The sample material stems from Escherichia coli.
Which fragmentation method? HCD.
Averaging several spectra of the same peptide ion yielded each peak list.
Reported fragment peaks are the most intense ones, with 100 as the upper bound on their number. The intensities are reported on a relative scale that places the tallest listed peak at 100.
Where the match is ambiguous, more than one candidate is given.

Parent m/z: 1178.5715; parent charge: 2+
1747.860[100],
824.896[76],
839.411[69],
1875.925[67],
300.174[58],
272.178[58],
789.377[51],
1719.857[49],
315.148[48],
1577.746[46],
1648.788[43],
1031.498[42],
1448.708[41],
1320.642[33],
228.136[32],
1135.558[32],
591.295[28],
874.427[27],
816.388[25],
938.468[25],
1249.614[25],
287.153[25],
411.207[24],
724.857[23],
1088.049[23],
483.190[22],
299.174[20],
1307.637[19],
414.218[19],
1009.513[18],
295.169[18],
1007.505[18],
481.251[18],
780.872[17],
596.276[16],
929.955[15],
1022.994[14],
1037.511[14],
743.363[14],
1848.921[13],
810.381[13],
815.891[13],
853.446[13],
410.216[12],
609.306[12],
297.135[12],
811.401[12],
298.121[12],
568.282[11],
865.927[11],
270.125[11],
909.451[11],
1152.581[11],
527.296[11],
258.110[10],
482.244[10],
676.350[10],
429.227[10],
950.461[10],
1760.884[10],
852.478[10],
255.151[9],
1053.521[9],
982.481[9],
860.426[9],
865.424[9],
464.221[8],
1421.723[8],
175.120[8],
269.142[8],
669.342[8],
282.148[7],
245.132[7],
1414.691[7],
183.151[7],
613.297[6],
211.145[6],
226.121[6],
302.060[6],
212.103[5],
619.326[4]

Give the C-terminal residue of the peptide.
Tyrosine, symbol Y.

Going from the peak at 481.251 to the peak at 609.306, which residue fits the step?
Gap: 128.055 | Match: glutamine (Q) | Residue mass: 128.059

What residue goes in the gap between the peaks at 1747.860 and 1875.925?
Difference 128.065, in line with glutamine (Q) (residue mass 128.059).

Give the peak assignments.
y2 +LY (295.169); y3 +W (481.251); y4 +Q (609.306); y15 (1760.884); b4 (483.190); b5 +I (596.276); b7 +SR (839.411); b9 +PA (1007.505); b10 +Q (1135.558); b10++ (568.282); b11 +N (1249.614); b12 +A (1320.642); b13 +Q (1448.708); b13++ (724.857); b14 +E (1577.746); b14++ (789.377); b15 +A (1648.788); b15++ (824.896); b16 +V (1747.860); b16++ (874.427); b17 +Q (1875.925); b17++ (938.468); b18++ +W (1031.498); b19++ +L (1088.049); y4-H2O (591.295); b14-NH3++ (780.872); b15-H2O++ (815.891); b15-NH3++ (816.388); b16-H2O++ (865.424); b16-NH3++ (865.927); b17-NH3++ (929.955); b18-NH3++ (1022.994); a16 (1719.857); internal VQ (228.136); internal QE (258.110); internal WL-CO (272.178); internal QW-CO (287.153); internal AVQ (299.174); internal WL (300.174); internal QW (315.148); internal PAQN (411.207); internal VQW (414.218); internal PAQNA (482.244); internal VQWL (527.296)

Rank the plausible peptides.
YGFDISRPAQNAQEAVQWLY (firm)